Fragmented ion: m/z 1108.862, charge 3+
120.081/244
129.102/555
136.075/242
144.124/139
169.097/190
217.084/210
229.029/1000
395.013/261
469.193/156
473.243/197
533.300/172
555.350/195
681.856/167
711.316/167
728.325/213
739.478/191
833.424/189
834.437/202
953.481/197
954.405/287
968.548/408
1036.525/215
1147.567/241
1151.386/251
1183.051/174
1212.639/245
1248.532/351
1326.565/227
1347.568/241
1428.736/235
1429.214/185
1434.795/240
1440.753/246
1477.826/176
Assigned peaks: 968.548: b9+, 954.405: y8+, 1440.753: b13+, 1212.639: b11+, 120.081: immonium F, 136.075: immonium Y, 1347.568: y11+, 473.243: internal DPFI, 555.350: b5+, 739.478: b7+, 533.300: b10++, 469.193: y8-NH3++
Proposed peptide: KVDIVAINDPFIDLNYM(ox)VYMFQYDSTHG - 0.85; KVDIVAINDPFIDLNYMVYM(ox)FQYDSTHG - 0.05
Too few site-determining ions to place the modification firmly.
Modifications: oxidation on M17; Theoretical neutral mass: 3323.5519 Da; Matched intensity: 33%; Backbone bonds with an ion: 8 of 27; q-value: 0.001; Source protein: Glyceraldehyde-3-phosphate dehydrogenase (GAPDH, P04406); Position in protein: 27-54; Observed mass: 3323.564 Da

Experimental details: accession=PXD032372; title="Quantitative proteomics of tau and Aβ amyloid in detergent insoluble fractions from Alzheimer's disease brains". The sample derives from Homo sapiens. Digestion of the proteins employed Lys-N. Instrument = Orbitrap Eclipse; fragmentation = HCD.